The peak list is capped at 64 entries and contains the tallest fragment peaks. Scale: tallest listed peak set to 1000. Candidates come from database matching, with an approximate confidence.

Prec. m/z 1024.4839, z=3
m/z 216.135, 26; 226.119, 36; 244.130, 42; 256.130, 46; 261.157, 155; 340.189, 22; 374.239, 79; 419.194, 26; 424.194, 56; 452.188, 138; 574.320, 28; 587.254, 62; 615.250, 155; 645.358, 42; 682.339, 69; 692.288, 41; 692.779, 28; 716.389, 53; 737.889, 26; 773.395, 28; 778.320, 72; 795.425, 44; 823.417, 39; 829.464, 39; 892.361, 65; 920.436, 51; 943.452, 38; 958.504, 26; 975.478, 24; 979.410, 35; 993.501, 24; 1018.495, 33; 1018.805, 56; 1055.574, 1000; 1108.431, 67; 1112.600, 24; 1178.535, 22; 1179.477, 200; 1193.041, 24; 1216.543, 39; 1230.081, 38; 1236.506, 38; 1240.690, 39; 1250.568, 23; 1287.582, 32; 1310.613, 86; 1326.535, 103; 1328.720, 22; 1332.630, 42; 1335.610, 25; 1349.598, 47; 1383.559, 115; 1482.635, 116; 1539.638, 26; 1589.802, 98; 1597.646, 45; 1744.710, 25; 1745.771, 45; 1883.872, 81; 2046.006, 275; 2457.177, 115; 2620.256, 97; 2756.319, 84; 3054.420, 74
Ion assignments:
261.157,y_2+
374.239,y_3+
574.320,y_5+
645.358,y_6+
716.389,y_7+
829.464,y_8+
958.504,y_9+
1055.574,y_10+
1240.690,y_11+
737.889,y_13++
1589.802,y_14+
795.425,y_14++
2457.177,y_22+
2620.256,y_23+
1310.613,y_23++
452.188,b_4+
615.250,b_5+
778.320,b_6+
892.361,b_7+
979.410,b_8+
1108.431,b_9+
1179.477,b_10+
1326.535,b_11+
1383.559,b_12+
692.288,b_12++
1482.635,b_13+
1597.646,b_14+
1744.710,b_15+
1178.535,b_20++
1349.598,b_24++
244.130,y_2-NH3+
424.194,a_4+
587.254,a_5+
1018.495,prec-H2O+++
1018.805,prec-NH3+++
340.189,int. PEI
419.194,int. FGVD
First choice: DAQHYYNSEAFGVDFSK[+57.0215]PEIAAAEINK
Est. probability: 0.75
Observed mass: 3070.430 Da

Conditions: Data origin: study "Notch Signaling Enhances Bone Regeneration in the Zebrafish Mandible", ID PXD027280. The sample originates from Danio rerio. Sample conditions: material: regenerating mandible tissue. enzyme=trypsin. These spectra were measured on Q Exactive HF. Note that fragments of known charge are reported as if singly charged.